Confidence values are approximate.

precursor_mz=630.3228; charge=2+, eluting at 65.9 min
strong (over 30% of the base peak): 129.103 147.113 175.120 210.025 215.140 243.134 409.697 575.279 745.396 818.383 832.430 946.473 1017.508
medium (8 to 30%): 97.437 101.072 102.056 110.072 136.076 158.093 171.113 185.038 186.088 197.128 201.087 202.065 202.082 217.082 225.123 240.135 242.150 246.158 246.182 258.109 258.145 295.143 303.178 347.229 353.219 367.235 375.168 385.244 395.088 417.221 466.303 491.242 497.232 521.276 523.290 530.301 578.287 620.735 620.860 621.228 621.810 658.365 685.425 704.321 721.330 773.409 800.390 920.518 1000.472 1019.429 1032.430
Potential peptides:
1. ELANSSQLNQR	confident, 99%
Elemental formula: C50H86N18O20
Theoretical neutral mass: 1258.6266 Da
Error: +3.5 ppm
Share of listed intensity explained: 36%
Protein match: Ankyrin repeat domain-containing protein 31 (Ankrd31, A0A140LI88)
Taxon: Mus musculus
Neutral mass: 1258.631 Da
Residues the ladder does not order: E1-L2
Assignments: 101.072 Imm-Q; 102.056 a1; 158.093 y1-NH3; 175.120 y1; 215.140 a2; 225.123 b2-H2O; 243.134 b2; 303.178 y2; 417.221 y3; 497.232 b5-H2O; 530.301 y4; 621.810 precursor-NH3^2; 658.365 y5; 745.396 y6; 832.430 y7; 946.473 y8; 1017.508 y9

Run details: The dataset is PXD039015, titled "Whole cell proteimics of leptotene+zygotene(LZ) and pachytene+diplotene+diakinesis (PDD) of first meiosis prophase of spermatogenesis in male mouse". Organism of origin: Mus musculus. Digest: trypsin. Instrument and fragmentation method: Q Exactive Plus, HCD.